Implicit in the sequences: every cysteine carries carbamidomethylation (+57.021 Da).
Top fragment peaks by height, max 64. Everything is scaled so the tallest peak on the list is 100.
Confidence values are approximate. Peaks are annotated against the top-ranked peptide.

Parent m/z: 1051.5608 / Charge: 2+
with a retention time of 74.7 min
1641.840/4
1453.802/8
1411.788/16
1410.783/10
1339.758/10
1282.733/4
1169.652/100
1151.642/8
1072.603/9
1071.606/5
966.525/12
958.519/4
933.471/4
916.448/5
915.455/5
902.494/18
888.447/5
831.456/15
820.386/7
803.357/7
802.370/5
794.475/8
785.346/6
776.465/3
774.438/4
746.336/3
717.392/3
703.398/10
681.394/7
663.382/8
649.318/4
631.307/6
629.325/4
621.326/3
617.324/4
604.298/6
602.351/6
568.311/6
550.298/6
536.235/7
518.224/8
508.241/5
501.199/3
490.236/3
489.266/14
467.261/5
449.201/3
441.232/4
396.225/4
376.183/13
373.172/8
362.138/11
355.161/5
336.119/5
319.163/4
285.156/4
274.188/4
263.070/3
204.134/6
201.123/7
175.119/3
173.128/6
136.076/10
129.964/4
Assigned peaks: 204.134 y2 +GK | 319.163 y3 +D | 376.183 y4 +G | 489.266 y5 +L | 602.351 y6 +I | 703.398 y7 +T | 774.438 y8 +A | 831.456 y9 +G | 902.494 y10 +A | 1072.603 y12 +GI | 1169.652 y13 +P | 1282.733 y14 +L | 1339.758 y15 +G | 1453.802 y16 +N | 201.123 b2 +SL | 373.172 b4 +GD | 536.235 b5 +Y | 649.318 b6 +L | 820.386 b8 +NG | 933.471 b9 +L | 1151.642 y13-18 | 355.161 b4-18 | 518.224 b5-18 | 631.307 b6-18 | 746.336 b7-17 | 802.370 b8-18 | 803.357 b8-17 | 915.455 b9-18 | 916.448 b9-17 | 173.128 a2 | 508.241 a5 | 621.326 a6 | 285.156 internal LNG | 336.119 internal GDY | 396.225 internal PGIAG | 449.201 internal LGDY | 467.261 internal PGIAGA | 136.076 imm Y
Match: SLGDYLNGLPGIAGATILGDGK - high
Calculated mass: 2101.1055 Da
Mass error: +0.7 ppm
Backbone bonds with an ion: 17 of 21
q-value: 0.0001
Source protein: Chemotaxis protein CheA (GQ588_11660, A0A857DPU8)

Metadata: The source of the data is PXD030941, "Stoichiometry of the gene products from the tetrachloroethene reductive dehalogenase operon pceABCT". Source species: Dehalobacter restrictus. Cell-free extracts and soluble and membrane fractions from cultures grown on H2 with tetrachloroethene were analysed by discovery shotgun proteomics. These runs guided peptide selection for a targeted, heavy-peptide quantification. Peptides were generated by digestion with trypsin. Instrument: Orbitrap Exploris 480, HCD.